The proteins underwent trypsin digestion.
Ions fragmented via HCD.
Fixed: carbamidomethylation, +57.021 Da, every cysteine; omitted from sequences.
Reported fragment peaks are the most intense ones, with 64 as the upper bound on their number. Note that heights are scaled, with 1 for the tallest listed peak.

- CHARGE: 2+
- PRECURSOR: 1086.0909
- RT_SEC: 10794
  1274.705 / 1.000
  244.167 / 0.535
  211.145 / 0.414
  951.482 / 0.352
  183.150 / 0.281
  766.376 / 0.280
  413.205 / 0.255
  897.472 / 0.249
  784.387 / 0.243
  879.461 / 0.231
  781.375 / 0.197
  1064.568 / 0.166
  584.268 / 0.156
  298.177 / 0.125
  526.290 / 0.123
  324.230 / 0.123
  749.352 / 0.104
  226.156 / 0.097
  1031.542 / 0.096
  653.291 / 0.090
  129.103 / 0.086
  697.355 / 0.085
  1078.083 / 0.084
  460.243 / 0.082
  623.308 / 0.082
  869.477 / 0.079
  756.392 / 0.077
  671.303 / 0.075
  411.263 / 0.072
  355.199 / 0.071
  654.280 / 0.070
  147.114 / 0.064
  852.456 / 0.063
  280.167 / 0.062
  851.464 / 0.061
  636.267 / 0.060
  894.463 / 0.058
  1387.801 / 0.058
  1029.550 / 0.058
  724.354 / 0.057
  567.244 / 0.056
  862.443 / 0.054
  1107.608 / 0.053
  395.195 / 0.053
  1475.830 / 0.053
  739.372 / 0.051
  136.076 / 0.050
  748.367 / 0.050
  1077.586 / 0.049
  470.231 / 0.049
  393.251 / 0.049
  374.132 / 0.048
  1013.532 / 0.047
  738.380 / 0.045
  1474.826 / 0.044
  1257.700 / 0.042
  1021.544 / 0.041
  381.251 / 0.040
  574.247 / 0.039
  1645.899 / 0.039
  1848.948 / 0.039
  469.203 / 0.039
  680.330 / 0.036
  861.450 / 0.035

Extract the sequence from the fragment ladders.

From precursor m/z 1086.0909 and charge 2+, the neutral mass comes to 2170.167 Da.

The y series goes from the C-terminus, and its starting value is water plus a proton (19.018):
y1 147.114: +128.096 = K
y2 244.167: +97.053 = P
y4 460.243: +216.076 = tentatively D + T, or E + S, order unknown
y5 623.308: +163.065 = Y
y6 724.354: +101.046 = T
y7 781.375: +57.021 = G
y8 894.463: +113.088 = L/I
y9 951.482: +57.019 = G
y10 1064.568: +113.086 = L/I
y12 1274.705: +210.137 = tentatively L/I + P, order unknown
y13 1387.801: +113.096 = L/I
y14 1474.826: +87.025 = S
y16 1645.899: +171.073 = tentatively G + N, order unknown
Beyond the last y ion, up to the whole peptide (MH+): 525.28 = an unread stretch

b ladder as read from the N-terminus, with a proton (1.007) as the base:
b2 211.145: +210.138 = tentatively L/I + P, order unknown
b3 324.230: +113.085 = L/I
b4 411.263: +87.033 = S
b5 526.290: +115.027 = D
b7 697.355: +171.065 = tentatively G + N, order unknown
b8 784.387: +87.032 = S
b9 897.472: +113.085 = L/I
b11 1107.608: +210.136 = tentatively L/I + P, order unknown

That gives <210.138>LSD<171.065>SL<210.136>LGLGTY<216.076>PK; these steps do not settle the rest. L stands for leucine or isoleucine, which have the same mass.

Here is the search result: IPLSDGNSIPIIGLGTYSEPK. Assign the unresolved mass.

IP weighs 210.137, for the gap of 210.138.
GN weighs 171.064, for the gap of 171.065.
PI weighs 210.137, for the gap of 210.136.
SE weighs 216.075, for the gap of 216.076.
Peptide mass: 2170.152 Da (calculated).

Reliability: confident, 99%
Peak annotations: 147.114 (y1) | 244.167 (y2) | 460.243 (y4) | 623.308 (y5) | 724.354 (y6) | 781.375 (y7) | 894.463 (y8) | 951.482 (y9) | 1064.568 (y10) | 1274.705 (y12) | 1387.801 (y13) | 1474.826 (y14) | 1645.899 (y16) | 1029.550 (y20 2+) | 211.145 (b2) | 324.230 (b3) | 411.263 (b4) | 526.290 (b5) | 697.355 (b7) | 784.387 (b8) | 897.472 (b9) | 1107.608 (b11) | 129.103 (y1-H2O) | 226.156 (y2-H2O) | 355.199 (y3-H2O) | 393.251 (b4-H2O) | 680.330 (b7-NH3) | 766.376 (b8-H2O) | 879.461 (b9-H2O) | 183.150 (a2) | 756.392 (a8) | 869.477 (a9) | 280.167 (internal-PLS-H2O) | 298.177 (internal-PLS) | 374.132 (internal-SDGN) | 381.251 (internal-PIIG) | 413.205 (internal-PLSD) | 584.268 (internal-PLSDGN) | 136.076 (Y immonium) | 1475.830 (y14 M+1)